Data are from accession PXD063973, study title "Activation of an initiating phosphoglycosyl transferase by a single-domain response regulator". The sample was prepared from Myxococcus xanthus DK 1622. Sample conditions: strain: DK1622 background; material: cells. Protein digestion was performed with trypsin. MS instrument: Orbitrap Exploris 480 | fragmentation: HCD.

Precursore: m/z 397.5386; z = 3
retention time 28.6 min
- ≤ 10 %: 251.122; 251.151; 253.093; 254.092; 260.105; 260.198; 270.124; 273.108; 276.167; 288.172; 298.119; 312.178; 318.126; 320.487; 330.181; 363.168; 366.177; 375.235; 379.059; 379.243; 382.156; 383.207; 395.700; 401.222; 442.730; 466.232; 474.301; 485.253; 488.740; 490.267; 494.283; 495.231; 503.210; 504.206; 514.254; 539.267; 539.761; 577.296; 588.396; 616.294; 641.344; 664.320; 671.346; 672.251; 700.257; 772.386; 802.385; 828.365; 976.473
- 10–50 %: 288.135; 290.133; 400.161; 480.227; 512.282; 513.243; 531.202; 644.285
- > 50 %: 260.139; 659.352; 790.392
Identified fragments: y2 +LK = 260.198, y4 +DH = 512.282, y5 +F = 659.352, y5^2 = 330.181, y6 +M = 790.392, y6^2 = 395.700, y7 +W = 976.473, y7^2 = 488.740, y8^2 +T = 539.267, b3 +LTW = 401.222, y5-H2O = 641.344, y6-H2O = 772.386, y7-NH3^2 = 480.227, b3-H2O = 383.207, b4-H2O = 514.254, int(HL) = 251.151, int(DH) = 253.093, int(TW-CO) = 260.139, int(TW-H2O) = 270.124, int(TW) = 288.135, int(WM-CO) = 290.133, int(WM) = 318.126, int(DHL) = 366.177, int(FDH) = 400.161, int(FDHL) = 513.243, int(MFDH) = 531.202
Candidate: LTWMFDHLK
Match probability: 0.99
Mods: none | Chemical formula: C57H83N13O13S | Explained intensity: 77% | Bonds covered: 6 of 8 | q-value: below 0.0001 | Organism: Myxococcus xanthus